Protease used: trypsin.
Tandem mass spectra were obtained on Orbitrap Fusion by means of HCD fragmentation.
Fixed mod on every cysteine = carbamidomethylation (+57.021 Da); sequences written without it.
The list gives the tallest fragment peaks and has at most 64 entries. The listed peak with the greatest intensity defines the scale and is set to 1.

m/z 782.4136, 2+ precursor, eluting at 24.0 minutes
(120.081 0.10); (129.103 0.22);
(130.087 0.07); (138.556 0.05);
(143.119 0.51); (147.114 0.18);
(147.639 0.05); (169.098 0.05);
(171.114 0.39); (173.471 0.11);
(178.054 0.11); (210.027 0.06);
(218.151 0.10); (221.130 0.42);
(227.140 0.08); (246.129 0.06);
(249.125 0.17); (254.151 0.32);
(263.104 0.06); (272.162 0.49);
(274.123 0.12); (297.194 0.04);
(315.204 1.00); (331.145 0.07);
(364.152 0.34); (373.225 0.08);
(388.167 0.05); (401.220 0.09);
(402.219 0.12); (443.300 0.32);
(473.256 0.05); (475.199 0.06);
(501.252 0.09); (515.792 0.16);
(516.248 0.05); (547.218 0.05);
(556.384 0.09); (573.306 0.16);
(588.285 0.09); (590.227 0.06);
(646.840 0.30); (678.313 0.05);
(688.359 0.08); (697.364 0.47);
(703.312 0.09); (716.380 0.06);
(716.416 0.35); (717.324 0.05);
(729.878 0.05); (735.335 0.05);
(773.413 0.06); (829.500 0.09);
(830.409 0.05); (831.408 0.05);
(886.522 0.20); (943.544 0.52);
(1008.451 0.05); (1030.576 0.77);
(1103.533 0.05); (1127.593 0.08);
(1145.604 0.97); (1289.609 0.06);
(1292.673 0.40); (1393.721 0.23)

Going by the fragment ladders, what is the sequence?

The neutral mass of the precursor (m/z 782.4136, 2+) is 1562.813 Da.

y series, read from the C-terminus, beginning at water plus a proton (19.018):
y1 147.114: +128.096 = K
y2 218.151: +71.037 = A
y3 315.204: +97.053 = P
y4 443.300: +128.096 = K
y5 556.384: +113.084 = L/I
y6 716.416: +160.032 = C(+57.02)
y7 829.500: +113.084 = L/I
y8 886.522: +57.022 = G
y9 943.544: +57.022 = G
y10 1030.576: +87.032 = S
y11 1145.604: +115.028 = D
y12 1292.673: +147.069 = F
y13 1393.721: +101.048 = T
Gap from the last y ion to MH+: 170.10 = tentatively A + V, or G + L/I, order unknown

b-ion series, N-terminus onward, starting at 1.007 (a proton):
b2 171.114: +170.107 = tentatively A + V, or G + L/I, order unknown
b3 272.162: +101.048 = T
b? 678.313: +406.151 = a gap, not read here
b? 735.335: +57.022 = G
b? 1008.451: +273.116 = tentatively C(+57.02) + L/I, or S + W, order unknown

Partial sequence: [170.107]TFDSGGLCLKPAK. I and L are not distinguished.

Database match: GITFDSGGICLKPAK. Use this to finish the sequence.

170.107 Da is GI, whose residues add up to 170.106.
Whole peptide: calculated 1562.813 Da, measured 1562.813.

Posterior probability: 99%
Fragment annotation: 147.114: y1; 218.151: y2; 315.204: y3; 443.300: y4; 556.384: y5; 716.416: y6; 829.500: y7; 886.522: y8; 943.544: y9; 1030.576: y10; 515.792: y10^2; 1145.604: y11; 573.306: y11^2; 1292.673: y12; 646.840: y12^2; 1393.721: y13; 697.364: y13^2; 171.114: b2; 272.162: b3; 678.313: b7; 735.335: b8; 1008.451: b10; 129.103: y1-18; 130.087: y1-17; 297.194: y3-18; 1127.593: y11-18; 688.359: y13-18^2; 254.151: b3-18; 401.220: b4-18; 516.248: b5-18; 717.324: b8-18; 830.409: b9-18; 1103.533: b11-18; 143.119: a2; 773.413: parent-18^2; 169.098: internal-PA; 221.130: internal-TF-28; 246.129: internal-IC-28; 249.125: internal-TF; 263.104: internal-FD; 274.123: internal-IC; 331.145: internal-GIC; 364.152: internal-TFD; 388.167: internal-GGIC; 402.219: internal-CLK; 120.081: imm. F